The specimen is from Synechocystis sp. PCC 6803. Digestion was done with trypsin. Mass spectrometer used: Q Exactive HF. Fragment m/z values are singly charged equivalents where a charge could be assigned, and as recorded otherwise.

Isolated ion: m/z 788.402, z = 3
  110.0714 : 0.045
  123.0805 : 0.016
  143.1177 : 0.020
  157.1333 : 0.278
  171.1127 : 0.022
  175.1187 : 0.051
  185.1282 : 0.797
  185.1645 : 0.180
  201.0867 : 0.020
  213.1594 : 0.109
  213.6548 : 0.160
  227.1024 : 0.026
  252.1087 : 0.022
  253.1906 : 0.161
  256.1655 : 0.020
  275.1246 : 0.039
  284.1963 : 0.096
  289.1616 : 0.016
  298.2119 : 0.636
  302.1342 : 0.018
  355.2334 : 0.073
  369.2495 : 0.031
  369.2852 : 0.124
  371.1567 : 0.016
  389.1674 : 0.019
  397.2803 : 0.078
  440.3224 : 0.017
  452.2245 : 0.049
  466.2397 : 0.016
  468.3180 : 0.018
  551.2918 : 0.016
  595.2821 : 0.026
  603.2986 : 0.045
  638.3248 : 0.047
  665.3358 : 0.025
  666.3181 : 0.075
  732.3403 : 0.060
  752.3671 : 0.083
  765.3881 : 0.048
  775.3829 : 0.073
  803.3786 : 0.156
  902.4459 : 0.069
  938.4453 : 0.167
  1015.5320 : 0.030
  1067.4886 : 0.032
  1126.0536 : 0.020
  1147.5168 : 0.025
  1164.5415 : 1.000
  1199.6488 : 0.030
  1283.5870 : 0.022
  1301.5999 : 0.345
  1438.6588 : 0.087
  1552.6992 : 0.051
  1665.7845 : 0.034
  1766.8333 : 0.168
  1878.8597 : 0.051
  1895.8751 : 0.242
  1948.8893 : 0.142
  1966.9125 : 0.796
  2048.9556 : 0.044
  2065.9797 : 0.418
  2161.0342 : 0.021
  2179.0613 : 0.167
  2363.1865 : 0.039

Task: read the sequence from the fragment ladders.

For precursor m/z 788.402 and charge 3+: neutral mass 2362.184 Da.

For the y series, read from the C-terminus and start from water plus a proton (19.018):
y1 175.1187: +156.1009 = R
y2 289.1616: +114.0429 = N
y3 452.2245: +163.0629 = Y
y4 551.2918: +99.0673 = V
y5 665.3358: +114.0440 = N
y6 752.3671: +87.0313 = S
y7 938.4453: +186.0782 = W
y8 1067.4886: +129.0433 = E
y9 1164.5415: +97.0529 = P
y10 1301.5999: +137.0584 = H
y11 1438.6588: +137.0589 = H
y12 1552.6992: +114.0404 = N
y13 1665.7845: +113.0853 = L/I
y14 1766.8333: +101.0488 = T
y15 1895.8751: +129.0418 = E
y16 1966.9125: +71.0374 = A
y17 2065.9797: +99.0672 = V
y18 2179.0613: +113.0816 = L/I
From the end of the y ladder to the whole peptide (MH+): 184.13 = a mass that would fit A + L/I

b series, read from the N-terminus, beginning at a proton (1.007):
b2 185.1282: +184.1209 = a mass that would fit A + L/I
b3 298.2119: +113.0837 = L/I
b4 397.2803: +99.0684 = V
b5 468.3180: +71.0377 = A
b 1199.6488: +731.3308 = a stretch that the mass alone does not identify

Reading, N- to C-terminus: [184.1209 Da]LVAETLNHHPEWSNVYNR (unresolved stretches are given as masses). L = Leu or Ile.

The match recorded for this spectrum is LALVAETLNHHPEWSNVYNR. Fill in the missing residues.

The gap of 184.1209 is LA, calculated 184.121.
Peptide mass: 2362.182 Da (calculated).

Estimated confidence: 99%
Peak identities: 110.07: imm(H); 143.12: int(VA-CO); 157.13: a2; 171.11: int(VA); 175.12: y1; 185.13: b2; 185.16: int(LV-CO); 201.09: int(AE); 213.16: int(LV); 227.10: int(PE); 252.11: int(NH); 275.12: int(HH); 284.20: int(ALV); 289.16: y2; 298.21: b3; 302.13: int(AET); 355.23: int(ALVA); 369.29: a4; 389.17: int(NHH); 397.28: b4; 440.32: a5; 452.22: y3; 466.24: int(TLNH); 468.32: b5; 551.29: y4; 665.34: y5; 752.37: y6; 938.45: y7; 1067.49: y8; 1147.52: y9-NH3; 1164.54: y9; 1199.65: b11; 1283.59: y10-H2O; 1301.60: y10; 1438.66: y11; 1552.70: y12; 1665.78: y13; 1766.83: y14; 1878.86: y15-NH3; 1895.88: y15; 1948.89: y16-H2O; 1966.91: y16; 2048.96: y17-NH3; 2065.98: y17; 2179.06: y18; 2363.19: precursor